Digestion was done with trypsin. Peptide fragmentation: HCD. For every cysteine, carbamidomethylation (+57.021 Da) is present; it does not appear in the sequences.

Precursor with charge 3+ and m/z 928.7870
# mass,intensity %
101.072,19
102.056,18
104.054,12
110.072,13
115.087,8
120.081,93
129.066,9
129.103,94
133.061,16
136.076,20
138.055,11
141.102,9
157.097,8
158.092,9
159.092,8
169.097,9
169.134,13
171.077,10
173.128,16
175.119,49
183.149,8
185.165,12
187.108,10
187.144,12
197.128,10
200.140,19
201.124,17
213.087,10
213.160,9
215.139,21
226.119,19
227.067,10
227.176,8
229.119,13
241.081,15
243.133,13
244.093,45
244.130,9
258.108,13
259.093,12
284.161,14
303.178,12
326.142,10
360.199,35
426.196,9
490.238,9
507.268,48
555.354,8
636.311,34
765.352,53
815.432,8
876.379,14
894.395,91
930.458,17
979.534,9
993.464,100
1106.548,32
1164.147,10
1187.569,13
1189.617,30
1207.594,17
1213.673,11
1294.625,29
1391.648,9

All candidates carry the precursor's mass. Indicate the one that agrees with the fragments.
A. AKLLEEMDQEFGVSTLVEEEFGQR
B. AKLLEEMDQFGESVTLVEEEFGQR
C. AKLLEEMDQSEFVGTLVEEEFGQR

A, AKLLEEMDQEFGVSTLVEEEFGQR. b and y ions that find a matching peak: 17 for A, 15 for B and 14 for C.

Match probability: 99%
Peak annotations: {"y1": 175.119, "y2": 303.178, "y3": 360.199, "y4": 507.268, "y5": 636.311, "y6": 765.352, "y7": 894.395, "y8": 993.464, "y9": 1106.548, "y10": 1207.594, "y11": 1294.625, "b2": 200.140, "b5": 555.354, "b7": 815.432, "b8": 930.458, "b10": 1187.569, "b12": 1391.648, "y1-NH3": 158.092, "y4-NH3": 490.238, "y7-H2O": 876.379, "int(GV-CO)": 129.103, "int(GV)": 157.097, "int(VS-H2O)": 169.097, "int(LV-CO)": 185.165, "int(VS)": 187.108, "int(TL-CO)": 187.144, "int(TL-H2O)": 197.128, "int(VE-CO)": 201.124, "int(LV)": 213.160, "int(TL)": 215.139, "int(GVS-H2O)": 226.119, "int(LL)": 227.176, "int(VE)": 229.119, "int(EE-H2O)": 241.081, "int(LE)": 243.133, "int(DQ)": 244.093, "int(GVS)": 244.130, "int(QE)": 258.108, "int(EE)": 259.093, "Q immonium": 101.072, "E immonium": 102.056, "M immonium": 104.054, "F immonium": 120.081}